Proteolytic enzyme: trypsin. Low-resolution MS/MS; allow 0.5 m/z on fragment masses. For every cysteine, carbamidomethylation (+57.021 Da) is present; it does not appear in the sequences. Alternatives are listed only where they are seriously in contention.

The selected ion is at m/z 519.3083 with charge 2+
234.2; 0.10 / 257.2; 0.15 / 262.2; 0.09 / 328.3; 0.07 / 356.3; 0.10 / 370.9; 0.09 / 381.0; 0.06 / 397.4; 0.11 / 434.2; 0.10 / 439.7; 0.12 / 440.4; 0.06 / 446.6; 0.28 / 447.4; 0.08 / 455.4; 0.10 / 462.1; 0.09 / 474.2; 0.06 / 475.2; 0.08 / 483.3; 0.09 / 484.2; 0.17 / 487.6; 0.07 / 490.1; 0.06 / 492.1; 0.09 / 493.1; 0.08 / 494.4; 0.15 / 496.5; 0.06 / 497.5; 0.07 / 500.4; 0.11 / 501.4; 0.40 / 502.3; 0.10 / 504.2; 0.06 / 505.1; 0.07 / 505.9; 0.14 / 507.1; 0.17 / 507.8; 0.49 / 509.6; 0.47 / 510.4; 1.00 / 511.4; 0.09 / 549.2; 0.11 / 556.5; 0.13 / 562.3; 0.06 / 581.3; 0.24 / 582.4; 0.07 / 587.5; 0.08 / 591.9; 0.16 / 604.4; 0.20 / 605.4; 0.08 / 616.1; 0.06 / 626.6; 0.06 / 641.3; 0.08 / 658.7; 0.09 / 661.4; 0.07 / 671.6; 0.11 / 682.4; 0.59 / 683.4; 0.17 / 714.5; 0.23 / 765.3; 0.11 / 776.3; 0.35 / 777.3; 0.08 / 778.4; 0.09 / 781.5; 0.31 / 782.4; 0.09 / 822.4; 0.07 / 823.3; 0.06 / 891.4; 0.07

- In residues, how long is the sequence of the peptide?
  10 residues in total.

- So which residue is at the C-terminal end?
  It is lysine (K).

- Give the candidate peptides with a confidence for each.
  AGQVTAIHLK [confident, 99%]

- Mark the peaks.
  257.2 b3
328.3 a4
356.3 b4
397.4 y3
455.4 y8²⁺
581.3 y5
582.4 y5+i
641.3 b7
682.4 y6
683.4 y6+i
778.4 b8
781.5 y7
782.4 y7+i